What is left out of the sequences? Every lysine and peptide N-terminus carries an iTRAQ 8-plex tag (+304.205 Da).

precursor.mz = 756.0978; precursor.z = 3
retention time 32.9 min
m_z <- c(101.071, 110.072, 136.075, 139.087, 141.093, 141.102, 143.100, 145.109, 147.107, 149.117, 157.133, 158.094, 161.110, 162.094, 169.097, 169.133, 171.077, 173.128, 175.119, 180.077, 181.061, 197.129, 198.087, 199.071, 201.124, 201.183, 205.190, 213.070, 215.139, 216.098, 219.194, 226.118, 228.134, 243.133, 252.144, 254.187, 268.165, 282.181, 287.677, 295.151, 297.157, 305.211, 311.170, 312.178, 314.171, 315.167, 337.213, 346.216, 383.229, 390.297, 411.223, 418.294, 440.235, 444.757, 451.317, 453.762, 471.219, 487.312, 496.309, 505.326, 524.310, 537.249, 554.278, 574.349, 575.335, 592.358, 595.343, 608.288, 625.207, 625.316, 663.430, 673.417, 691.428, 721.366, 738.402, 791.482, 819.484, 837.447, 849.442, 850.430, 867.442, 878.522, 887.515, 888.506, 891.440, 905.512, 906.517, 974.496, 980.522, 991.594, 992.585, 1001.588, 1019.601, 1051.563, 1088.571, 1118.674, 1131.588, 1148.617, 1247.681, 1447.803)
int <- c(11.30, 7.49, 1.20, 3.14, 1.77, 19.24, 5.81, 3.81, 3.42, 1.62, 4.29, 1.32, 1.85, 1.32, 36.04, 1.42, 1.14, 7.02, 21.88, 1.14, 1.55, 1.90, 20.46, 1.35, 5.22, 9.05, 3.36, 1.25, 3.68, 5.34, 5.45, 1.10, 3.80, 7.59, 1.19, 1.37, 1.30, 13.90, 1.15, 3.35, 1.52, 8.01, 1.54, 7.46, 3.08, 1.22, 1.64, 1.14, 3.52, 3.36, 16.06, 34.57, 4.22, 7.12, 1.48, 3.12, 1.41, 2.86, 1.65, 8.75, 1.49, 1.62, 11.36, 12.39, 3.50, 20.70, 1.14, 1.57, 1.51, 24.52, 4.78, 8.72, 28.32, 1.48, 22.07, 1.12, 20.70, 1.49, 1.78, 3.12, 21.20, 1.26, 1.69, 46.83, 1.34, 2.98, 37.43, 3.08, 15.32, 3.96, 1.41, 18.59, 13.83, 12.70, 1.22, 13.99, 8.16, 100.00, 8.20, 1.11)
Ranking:
- ISSVQSIVPALEIANQHR (0.99)
Molecular formula: C92[13C]7H168N29[15N]O30; Share of listed intensity explained: 87%; Cleavages seen: 17 of 17; Measured neutral mass: 2265.272 Da
Peaks accounted for:
* 1148.617 = y(10)+
* 888.506 = b(6)-H2O+
* 906.517 = b(6)+
* 169.097 = internal-PA
* 418.294 = b(1)+
* 691.428 = b(4)+
* 625.316 = y(5)+
* 738.402 = y(6)+
* 175.119 = y(1)+
* 867.442 = y(7)+
* 592.358 = b(3)+
* 819.484 = b(5)+
* 198.087 = internal-QS-H2O
* 141.102 = internal-PA-CO
* 1001.588 = b(7)-H2O+
* 411.223 = internal-PALE
* 980.522 = y(8)+
* 1118.674 = b(8)+
* 282.181 = internal-PAL
* 1019.601 = b(7)+
* 1051.563 = y(9)+
* 574.349 = b(3)-H2O+
* 554.278 = y(4)+
* 101.071 = immonium Q
* 505.326 = b(2)+
* 673.417 = b(4)-H2O+
* 1247.681 = y(11)+
* 1131.588 = y(10)-NH3+
* 305.211 = whole tag
* 243.133 = internal-LE
* 110.072 = immonium H
* 312.178 = y(2)+
* 173.128 = internal-SI-CO
* 216.098 = internal-QS
* 201.124 = internal-SI
* 663.430 = a(4)+
* 440.235 = y(3)+
* 228.134 = internal-VQ
* 215.139 = internal-LE-CO
* 390.297 = a(1)+
* 295.151 = y(2)-NH3+
* 314.171 = internal-ALE
* 487.312 = b(2)-H2O+
* 197.129 = internal-VP
* 849.442 = y(7)-H2O+
* 537.249 = y(4)-NH3+
* 608.288 = y(5)-NH3+
* 297.157 = internal-SVQ-H2O
* 524.310 = internal-PALEI
* 721.366 = y(6)-NH3+
* 169.133 = internal-VP-CO
* 158.094 = y(1)-NH3+
* 268.165 = internal-VPA
* 878.522 = a(6)+
* 315.167 = internal-SVQ
* 595.343 = internal-PALEIA
* 1447.803 = y(13)+

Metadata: The sample derives from Acanthochromis polyacanthus. Sample conditions: material: whole brain; time: juvenile, 5 weeks old; extract: protein, tryptic peptides, SCX fractionated; mixed channels: control and elevated CO2 (short-term, long-term, inter-generational) for sensitive and tolerant parental phenotypes. Cleavage enzyme: trypsin. Which instrument? Q Exactive HF.